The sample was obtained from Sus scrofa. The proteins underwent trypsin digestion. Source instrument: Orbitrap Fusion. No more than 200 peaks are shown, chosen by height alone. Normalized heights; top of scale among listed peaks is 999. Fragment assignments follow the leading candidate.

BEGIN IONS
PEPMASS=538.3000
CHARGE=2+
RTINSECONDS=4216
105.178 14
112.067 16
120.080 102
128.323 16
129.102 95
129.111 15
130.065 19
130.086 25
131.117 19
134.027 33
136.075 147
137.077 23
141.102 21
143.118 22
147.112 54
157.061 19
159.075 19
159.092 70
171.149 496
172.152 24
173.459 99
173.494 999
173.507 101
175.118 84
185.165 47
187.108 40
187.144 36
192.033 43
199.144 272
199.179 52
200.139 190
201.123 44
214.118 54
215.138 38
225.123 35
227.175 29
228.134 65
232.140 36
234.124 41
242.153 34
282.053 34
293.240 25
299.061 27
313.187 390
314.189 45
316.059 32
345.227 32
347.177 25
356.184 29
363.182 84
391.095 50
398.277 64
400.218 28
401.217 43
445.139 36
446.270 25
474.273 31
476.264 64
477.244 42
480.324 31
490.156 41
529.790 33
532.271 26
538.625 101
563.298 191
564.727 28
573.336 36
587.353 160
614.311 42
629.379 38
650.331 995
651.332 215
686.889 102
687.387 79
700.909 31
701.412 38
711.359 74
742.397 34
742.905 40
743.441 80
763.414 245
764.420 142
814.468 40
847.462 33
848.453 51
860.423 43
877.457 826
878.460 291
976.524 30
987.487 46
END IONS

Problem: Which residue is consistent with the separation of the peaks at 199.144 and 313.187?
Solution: The gap is 114.043, which matches asparagine (N), residue mass 114.043.

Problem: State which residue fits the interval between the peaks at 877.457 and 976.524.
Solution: The gap equals 99.067 and corresponds to valine (V), which has a residue mass of 99.068.

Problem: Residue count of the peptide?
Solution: Residue count: 10.

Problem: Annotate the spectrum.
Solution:
| m/z | ion |
|---|---|
| 175.118 | y1 +R |
| 232.140 | y2 +G |
| 363.182 | y3 +M |
| 476.264 | y4 +I |
| 563.298 | y5 +S |
| 650.331 | y6 +S |
| 763.414 | y7 +I |
| 877.457 | y8 +N |
| 976.524 | y9 +V |
| 199.144 | b2 +VV |
| 313.187 | b3 +N |
| 860.423 | y8-NH3 |
| 171.149 | a2 |
| 529.790 | precursor-NH3++ |
| 200.139 | internal-NI-CO |
| 201.123 | internal-IS |
| 214.118 | internal-VN |
| 228.134 | internal-NI |
| 172.152 | a2 isotope |
| 314.189 | b3 isotope |
| 651.332 | y6 isotope |
| 764.420 | y7 isotope |
| 878.460 | y8 isotope |

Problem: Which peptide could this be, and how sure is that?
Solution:
1. VVNISSIMGR, 0.99

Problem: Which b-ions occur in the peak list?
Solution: b2 and b3.

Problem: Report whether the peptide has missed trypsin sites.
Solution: There are none.

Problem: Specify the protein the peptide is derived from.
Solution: D-beta-hydroxybutyrate dehydrogenase, mitochondrial (BDH1, A0A8D1QNX0), residues 214 to 223; the same sequence is also encoded elsewhere (other genes: 4).